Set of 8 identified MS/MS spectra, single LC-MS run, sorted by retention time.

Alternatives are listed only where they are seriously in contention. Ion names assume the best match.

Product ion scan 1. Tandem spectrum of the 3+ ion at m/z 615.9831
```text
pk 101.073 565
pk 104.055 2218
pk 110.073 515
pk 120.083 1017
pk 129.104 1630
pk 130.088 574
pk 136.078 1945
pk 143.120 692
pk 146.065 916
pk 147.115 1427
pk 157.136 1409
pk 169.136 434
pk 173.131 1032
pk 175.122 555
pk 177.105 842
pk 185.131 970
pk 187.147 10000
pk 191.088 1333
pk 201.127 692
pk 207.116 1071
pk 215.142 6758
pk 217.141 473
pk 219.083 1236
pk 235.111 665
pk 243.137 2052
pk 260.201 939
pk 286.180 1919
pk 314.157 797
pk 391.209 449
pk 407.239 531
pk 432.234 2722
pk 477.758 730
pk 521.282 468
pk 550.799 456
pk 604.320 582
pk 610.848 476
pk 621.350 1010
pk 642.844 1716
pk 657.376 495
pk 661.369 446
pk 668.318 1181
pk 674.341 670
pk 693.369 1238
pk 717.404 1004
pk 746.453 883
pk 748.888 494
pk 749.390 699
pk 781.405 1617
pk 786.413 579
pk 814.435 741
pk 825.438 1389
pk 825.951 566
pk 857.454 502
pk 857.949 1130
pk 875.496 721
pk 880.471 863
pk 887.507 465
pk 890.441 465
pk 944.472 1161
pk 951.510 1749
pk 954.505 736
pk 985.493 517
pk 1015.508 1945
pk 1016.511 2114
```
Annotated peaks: 147.12 [y1]; 260.20 [y2]; 407.24 [y3]; 550.80 [y9++]; 642.84 [y11++]; 693.37 [y12++]; 814.44 [y14++]; 857.95 [y15++]; 219.08 [b2]; 129.10 [y1-H2O]; 130.09 [y1-NH3]; 610.85 [y11-CH4SO++]; 661.37 [y12-CH4SO++]; 748.89 [y13-H2O++]; 825.95 [y15-CH4SO++]; 314.16 [b3-H2O]; 191.09 [a2]; 104.06 [M immonium]; 110.07 [H immonium]; 749.39 [y13-H2O++ M+1]
Best candidate: MSLETPSHENVTIM[Oxidation]LK
Chance of being right: 99%
Next best: none

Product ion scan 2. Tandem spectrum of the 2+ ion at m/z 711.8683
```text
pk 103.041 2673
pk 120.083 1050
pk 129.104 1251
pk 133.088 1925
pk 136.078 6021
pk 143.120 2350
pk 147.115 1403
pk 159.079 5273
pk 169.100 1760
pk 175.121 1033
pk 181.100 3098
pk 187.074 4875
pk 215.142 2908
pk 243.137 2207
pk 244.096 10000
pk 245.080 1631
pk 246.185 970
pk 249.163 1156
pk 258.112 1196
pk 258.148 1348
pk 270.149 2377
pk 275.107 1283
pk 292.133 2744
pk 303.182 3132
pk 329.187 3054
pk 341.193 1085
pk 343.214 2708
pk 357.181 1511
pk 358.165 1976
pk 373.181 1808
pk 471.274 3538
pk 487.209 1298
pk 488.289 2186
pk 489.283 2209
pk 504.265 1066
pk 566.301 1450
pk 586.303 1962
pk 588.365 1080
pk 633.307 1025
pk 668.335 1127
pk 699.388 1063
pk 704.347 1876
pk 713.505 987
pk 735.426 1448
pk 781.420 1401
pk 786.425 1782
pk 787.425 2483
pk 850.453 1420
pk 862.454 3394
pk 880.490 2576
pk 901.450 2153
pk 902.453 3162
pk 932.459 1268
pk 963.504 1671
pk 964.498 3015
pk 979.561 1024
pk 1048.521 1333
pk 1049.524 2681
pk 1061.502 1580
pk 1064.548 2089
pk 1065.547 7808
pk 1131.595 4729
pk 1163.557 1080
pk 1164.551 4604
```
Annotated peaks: 147.12 [y1]; 668.34 [y6]; 781.42 [y7]; 880.49 [y8]; 979.56 [y9]; 187.07 [b2]; 258.11 [b3]; 129.10 [y1-H2O]; 159.08 [a2]; 136.08 [Y immonium]
Best candidate: GEADAVVLSAEYAK
Chance of being right: 99%
Next best: none
Another precursor seems to contribute: DAGITNDFVGGQVK (2+, m/z 710.87): 244.10 [b3]; 246.19 [y2]; 357.18 [b4]; 488.29 [y5]; 963.50 [y9]; 1064.55 [y10]

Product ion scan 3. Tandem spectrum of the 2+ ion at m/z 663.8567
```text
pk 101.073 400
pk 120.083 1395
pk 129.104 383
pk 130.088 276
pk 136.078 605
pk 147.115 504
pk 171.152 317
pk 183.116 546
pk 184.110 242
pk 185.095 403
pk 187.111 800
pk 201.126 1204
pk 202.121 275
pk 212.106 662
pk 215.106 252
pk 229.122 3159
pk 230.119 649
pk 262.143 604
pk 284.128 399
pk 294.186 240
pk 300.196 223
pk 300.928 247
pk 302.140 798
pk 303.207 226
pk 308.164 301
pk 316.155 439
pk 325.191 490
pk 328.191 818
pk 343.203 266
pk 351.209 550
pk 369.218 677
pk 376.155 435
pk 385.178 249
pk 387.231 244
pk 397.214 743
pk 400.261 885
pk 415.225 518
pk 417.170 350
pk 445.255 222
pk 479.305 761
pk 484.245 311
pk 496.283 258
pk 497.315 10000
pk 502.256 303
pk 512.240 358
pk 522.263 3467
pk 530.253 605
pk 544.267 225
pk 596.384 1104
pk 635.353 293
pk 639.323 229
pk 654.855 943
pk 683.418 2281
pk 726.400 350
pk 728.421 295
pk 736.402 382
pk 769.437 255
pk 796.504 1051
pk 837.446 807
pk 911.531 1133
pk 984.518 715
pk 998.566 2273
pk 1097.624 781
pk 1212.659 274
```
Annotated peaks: 147.12 [y1]; 262.14 [y2]; 522.26 [y4]; 635.35 [y5]; 736.40 [y6]; 837.45 [y7]; 984.52 [y8]; 230.12 [b2]; 343.20 [b3]; 129.10 [y1-H2O]; 130.09 [y1-NH3]; 484.25 [y8-NH3++]; 212.11 [b2-H2O]; 325.19 [b3-H2O]; 101.07 [a1]; 202.12 [a2]; 654.86 [precursor-H2O++]; 376.16 [int(PYD)]; 120.08 [F immonium]; 136.08 [Y immonium]
Best candidate: QTIFTTIPYDK
Chance of being right: 90%
Next best: none
Another precursor seems to contribute: LDVSDLSVPPGVK (2+, m/z 663.38): 229.12 [b2]; 303.21 [y3]; 328.19 [b3]; 400.26 [y4]; 415.23 [b4]; 497.32 [y5]; 530.25 [b5]; 596.38 [y6]; 683.42 [y7]; 796.50 [y8]; 911.53 [y9]; 998.57 [y10]; 1212.66 [y12]

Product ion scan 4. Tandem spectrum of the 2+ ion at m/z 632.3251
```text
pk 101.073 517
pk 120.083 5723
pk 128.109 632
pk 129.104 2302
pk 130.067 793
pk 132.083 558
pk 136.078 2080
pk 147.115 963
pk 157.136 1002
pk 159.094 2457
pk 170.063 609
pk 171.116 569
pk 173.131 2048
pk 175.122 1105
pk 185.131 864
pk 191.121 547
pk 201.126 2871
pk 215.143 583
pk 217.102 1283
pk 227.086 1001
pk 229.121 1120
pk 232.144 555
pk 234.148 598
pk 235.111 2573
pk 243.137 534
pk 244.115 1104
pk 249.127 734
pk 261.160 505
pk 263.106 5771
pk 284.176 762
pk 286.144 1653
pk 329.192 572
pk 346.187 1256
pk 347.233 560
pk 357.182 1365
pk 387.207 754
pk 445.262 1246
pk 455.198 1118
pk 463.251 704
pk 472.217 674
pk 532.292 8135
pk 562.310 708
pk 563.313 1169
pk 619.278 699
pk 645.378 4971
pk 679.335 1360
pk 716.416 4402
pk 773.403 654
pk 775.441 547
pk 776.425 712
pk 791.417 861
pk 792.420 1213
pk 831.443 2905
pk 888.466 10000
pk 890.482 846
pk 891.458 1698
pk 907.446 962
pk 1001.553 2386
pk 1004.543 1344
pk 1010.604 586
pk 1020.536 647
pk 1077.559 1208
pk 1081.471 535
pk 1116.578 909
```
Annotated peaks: 147.12 [y1]; 261.16 [y2]; 463.25 [y4]; 679.34 [y6]; 792.42 [y7]; 907.45 [y8]; 1020.54 [y9]; 1077.56 [y10]; 244.12 [b2]; 472.22 [b4]; 129.10 [y1-H2O]; 159.09 [W immonium]
Best candidate: WGLDLTDTTNK
Chance of being right: 90%
Next best: none
Another precursor seems to contribute: KYGNVQTVIDNVSELSK (3+, m/z 632.01): 234.15 [y2]; 347.23 [y3]; 563.31 [y5]; 776.43 [y7]; 791.42 [b7]; 890.48 [b8]; 891.46 [y8]; 1004.54 [y9]

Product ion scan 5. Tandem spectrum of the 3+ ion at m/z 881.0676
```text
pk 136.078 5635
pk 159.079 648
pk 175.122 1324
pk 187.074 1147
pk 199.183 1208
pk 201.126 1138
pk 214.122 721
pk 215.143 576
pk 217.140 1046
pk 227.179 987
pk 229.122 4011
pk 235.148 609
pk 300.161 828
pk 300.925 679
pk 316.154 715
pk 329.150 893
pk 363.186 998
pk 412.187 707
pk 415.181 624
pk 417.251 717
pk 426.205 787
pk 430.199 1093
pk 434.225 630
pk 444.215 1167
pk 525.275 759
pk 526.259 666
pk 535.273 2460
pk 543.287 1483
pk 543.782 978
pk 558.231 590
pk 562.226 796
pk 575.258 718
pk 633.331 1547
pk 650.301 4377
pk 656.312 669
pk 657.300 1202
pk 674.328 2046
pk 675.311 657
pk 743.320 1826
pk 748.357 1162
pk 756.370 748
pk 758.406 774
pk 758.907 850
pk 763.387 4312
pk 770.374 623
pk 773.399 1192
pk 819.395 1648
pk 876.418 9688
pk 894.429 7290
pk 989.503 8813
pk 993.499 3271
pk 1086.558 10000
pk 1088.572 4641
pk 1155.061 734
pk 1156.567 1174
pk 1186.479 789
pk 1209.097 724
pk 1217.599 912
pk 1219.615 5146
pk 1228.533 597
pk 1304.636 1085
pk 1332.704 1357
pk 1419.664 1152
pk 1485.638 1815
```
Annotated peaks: 175.12 [y1]; 363.19 [y3]; 434.23 [y4]; 535.27 [y5]; 650.30 [y6]; 763.39 [y7]; 894.43 [y8]; 993.50 [y9]; 1156.57 [y10]; 187.07 [b2]; 300.16 [b3]; 426.21 [b8++]; 1228.53 [b11]; 1485.64 [b13]; 743.32 [b13++]; 876.42 [y8-H2O]; 159.08 [a2]; 201.13 [int(ID-CO)]; 229.12 [int(ID)]; 136.08 [Y immonium]
Best candidate: DAIDTPHTFDDQEYVMIDTAGMR
Chance of being right: 99%
Next best: none
Another precursor seems to contribute: VNDTLMVIGADTDIER (2+, m/z 881.45): 214.12 [b2]; 329.15 [b3]; 417.25 [y3]; 430.20 [b4]; 543.29 [b5]; 633.33 [y5]; 674.33 [b6]; 748.36 [y6]; 773.40 [b7]; 819.40 [y7]; 989.50 [y9]; 1088.57 [y10]; 1219.62 [y11]; 1332.70 [y12]

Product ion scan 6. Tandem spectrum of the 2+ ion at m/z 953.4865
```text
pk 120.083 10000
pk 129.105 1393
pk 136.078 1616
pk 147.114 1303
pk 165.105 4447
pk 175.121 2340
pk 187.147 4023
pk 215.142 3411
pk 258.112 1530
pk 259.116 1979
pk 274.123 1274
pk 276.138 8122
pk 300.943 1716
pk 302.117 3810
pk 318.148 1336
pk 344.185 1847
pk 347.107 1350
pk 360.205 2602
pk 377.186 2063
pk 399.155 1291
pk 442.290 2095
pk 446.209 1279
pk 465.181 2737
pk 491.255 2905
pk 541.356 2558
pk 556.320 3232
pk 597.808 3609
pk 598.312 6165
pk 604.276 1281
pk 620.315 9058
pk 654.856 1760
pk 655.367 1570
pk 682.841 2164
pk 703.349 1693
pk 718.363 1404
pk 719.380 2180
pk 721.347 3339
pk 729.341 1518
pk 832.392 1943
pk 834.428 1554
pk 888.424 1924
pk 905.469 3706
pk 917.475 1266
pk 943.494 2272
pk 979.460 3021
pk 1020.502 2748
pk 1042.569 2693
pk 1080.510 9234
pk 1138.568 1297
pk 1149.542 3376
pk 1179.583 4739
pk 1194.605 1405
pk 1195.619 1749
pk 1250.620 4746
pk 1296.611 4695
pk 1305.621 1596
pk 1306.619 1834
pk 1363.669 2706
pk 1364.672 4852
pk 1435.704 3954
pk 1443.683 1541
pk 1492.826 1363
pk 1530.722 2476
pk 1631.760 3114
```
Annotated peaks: 147.11 [y1]; 620.32 [y5]; 719.38 [y6]; 905.47 [y7]; 888.42 [b8]; 1530.72 [b13]; 1631.76 [b14]; 129.11 [y1-H2O]; 120.08 [F immonium]
Best candidate: IPADDTFQLWVPM[Oxidation]TQK
Chance of being right: 90%
Next best: none
Another precursor seems to contribute: TLEEGQAVTFEVEDGQR (2+, m/z 954.46): 175.12 [y1]; 215.14 [b2]; 344.19 [b3]; 360.21 [y3]; 604.28 [y5]; 703.35 [y6]; 832.39 [y7]; 979.46 [y8]; 1080.51 [y9]; 1179.58 [y10]; 1250.62 [y11]; 1435.70 [y13]

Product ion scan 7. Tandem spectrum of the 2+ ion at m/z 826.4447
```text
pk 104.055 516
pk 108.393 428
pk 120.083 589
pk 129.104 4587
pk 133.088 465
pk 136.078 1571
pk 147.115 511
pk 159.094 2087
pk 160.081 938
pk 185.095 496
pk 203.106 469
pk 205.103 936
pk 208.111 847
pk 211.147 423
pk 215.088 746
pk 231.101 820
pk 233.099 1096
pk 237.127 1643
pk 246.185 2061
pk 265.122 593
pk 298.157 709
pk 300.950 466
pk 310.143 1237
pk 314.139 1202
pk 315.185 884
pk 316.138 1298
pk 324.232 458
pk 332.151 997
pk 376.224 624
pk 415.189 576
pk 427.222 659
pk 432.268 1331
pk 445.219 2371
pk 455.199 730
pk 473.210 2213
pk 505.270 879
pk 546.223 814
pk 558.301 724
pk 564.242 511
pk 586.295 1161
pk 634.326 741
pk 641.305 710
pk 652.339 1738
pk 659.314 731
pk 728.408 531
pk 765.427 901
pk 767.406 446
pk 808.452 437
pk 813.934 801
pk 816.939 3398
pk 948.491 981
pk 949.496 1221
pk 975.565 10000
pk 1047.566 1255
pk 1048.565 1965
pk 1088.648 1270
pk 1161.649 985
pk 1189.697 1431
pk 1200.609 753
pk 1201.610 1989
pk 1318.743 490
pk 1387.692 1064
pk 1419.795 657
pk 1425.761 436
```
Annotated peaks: 147.12 [y1]; 376.22 [y3]; 505.27 [y4]; 652.34 [y5]; 765.43 [y6]; 975.57 [y8]; 1088.65 [y9]; 1189.70 [y10]; 1318.74 [y11]; 1419.80 [y12]; 233.10 [b2]; 564.24 [b5]; 129.10 [y1-H2O]; 634.33 [y5-H2O]; 215.09 [b2-H2O]; 316.14 [b3-H2O]; 659.31 [b6-H2O]; 1387.69 [b12-NH3]; 205.10 [a2]; 314.14 [int(TTE-H2O)]; 324.23 [int(LPL)]; 332.15 [int(TTE)]; 728.41 [int(PLIFEQ)]; 104.06 [M immonium]; 120.08 [F immonium]
Best candidate: MTTETLPLIFEQTK
Chance of being right: 99%
Next best: none

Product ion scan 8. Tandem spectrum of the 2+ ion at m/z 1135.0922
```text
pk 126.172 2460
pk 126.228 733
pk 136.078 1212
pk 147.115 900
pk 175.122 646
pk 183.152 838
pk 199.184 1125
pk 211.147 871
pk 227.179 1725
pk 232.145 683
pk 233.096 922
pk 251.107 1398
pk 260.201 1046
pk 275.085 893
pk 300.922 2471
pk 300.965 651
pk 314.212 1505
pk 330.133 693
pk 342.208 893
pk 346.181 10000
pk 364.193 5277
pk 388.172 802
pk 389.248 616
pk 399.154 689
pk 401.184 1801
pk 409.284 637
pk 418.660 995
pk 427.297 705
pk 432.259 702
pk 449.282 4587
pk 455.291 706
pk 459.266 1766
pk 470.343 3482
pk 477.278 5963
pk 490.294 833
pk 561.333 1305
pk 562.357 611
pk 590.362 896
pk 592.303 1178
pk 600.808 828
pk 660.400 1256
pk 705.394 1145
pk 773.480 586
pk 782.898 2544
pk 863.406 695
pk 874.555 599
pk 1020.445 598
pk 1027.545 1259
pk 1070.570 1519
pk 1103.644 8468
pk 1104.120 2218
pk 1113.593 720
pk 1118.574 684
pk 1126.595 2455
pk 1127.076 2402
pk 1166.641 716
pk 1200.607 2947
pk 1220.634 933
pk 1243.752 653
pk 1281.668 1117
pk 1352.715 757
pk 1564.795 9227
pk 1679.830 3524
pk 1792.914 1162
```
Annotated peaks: 147.12 [y1]; 389.25 [y3]; 490.29 [y4]; 561.33 [y5]; 660.40 [y6]; 773.48 [y7]; 1166.64 [y10]; 1281.67 [y11]; 1564.80 [y14]; 782.90 [y14++]; 1679.83 [y15]; 1792.91 [y16]; 251.11 [b2]; 364.19 [b3]; 477.28 [b4]; 590.36 [b5]; 705.39 [b6]; 233.10 [b2-H2O]; 346.18 [b3-H2O]; 459.27 [b4-H2O]; 449.28 [a4]; 1126.60 [precursor-NH3++]; 199.18 [int(LI-CO)]; 227.18 [int(LI)]; 314.21 [int(SLI)]; 342.21 [int(IID)]; 399.15 [int(DPGE)]; 427.30 [int(SLII)]; 455.29 [int(LIID)]; 136.08 [Y immonium]
Best candidate: YSLIIDPGEDYETIVATIEK
Chance of being right: 98%
Next best: none

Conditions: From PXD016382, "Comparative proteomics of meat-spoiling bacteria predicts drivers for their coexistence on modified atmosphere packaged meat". Sample conditions: material: bacterial cells; medium: meat simulation medium; time: exponential growth phase. Digestion: trypsin. Instrument: Q Exactive HF-X; fragmentation: HCD.